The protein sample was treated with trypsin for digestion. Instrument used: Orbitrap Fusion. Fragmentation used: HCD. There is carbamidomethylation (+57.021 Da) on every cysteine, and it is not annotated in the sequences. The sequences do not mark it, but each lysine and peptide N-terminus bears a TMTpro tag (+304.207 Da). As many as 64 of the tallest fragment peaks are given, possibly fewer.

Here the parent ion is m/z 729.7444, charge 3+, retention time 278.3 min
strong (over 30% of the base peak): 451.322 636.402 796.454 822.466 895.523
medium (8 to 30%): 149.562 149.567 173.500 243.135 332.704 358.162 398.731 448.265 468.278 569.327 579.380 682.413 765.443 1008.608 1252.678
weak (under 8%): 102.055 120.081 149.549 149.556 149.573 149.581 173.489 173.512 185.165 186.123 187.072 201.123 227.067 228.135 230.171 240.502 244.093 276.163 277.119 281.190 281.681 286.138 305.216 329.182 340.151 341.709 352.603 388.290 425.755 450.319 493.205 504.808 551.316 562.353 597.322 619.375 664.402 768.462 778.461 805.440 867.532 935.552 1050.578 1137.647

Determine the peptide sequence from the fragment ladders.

In neutral form, the 3+ precursor at m/z 729.7444 has a mass of 2186.211 Da.

y series | from C-terminus | start H2O + H+ (19.018):
y1 451.322: +432.304 = K(+304.21)
y2 579.380: +128.058 = Q
y3 636.402: +57.022 = G
y4 765.443: +129.041 = E
y5 822.466: +57.023 = G
y6 935.552: +113.086 = L/I
y7 1050.578: +115.026 = D
Step from the final y ion to the whole peptide (MH+): 1136.64 = a stretch that the mass alone does not identify

We read the b series from the N-terminus, starting from a proton (1.007):
b1 468.278: +467.271 = Y with the terminal +304.21
b2 569.327: +101.049 = T
b3 682.413: +113.086 = L/I
b4 796.454: +114.041 = N
b5 895.523: +99.069 = V
b6 1008.608: +113.085 = L/I
b7 1137.647: +129.039 = E
b8 1252.678: +115.031 = D

YTLNVLEDLGEGQK, calculated mass 2186.208 Da, is the peptide that was matched. The mass differences alone cannot distinguish L from I.

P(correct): 0.99
Ions assigned:
102.055	imm E
187.072	internal GE
228.135	internal LN
243.135	internal LE
244.093	internal GEG
281.681	y2-NH3++
286.138	internal DLG
305.216	whole tag
329.182	internal TLN
340.151	internal LED-H2O
358.162	internal LED
451.322	y1+
468.278	b1+
551.316	b2-H2O+
562.353	y2-NH3+
569.327	b2+
579.380	y2+
619.375	y3-NH3+
636.402	y3+
664.402	b3-H2O+
682.413	b3+
765.443	y4+
768.462	a4+
796.454	b4+
805.440	y5-NH3+
822.466	y5+
867.532	a5+
895.523	b5+
935.552	y6+
1008.608	b6+
1050.578	y7+
1137.647	b7+
1252.678	b8+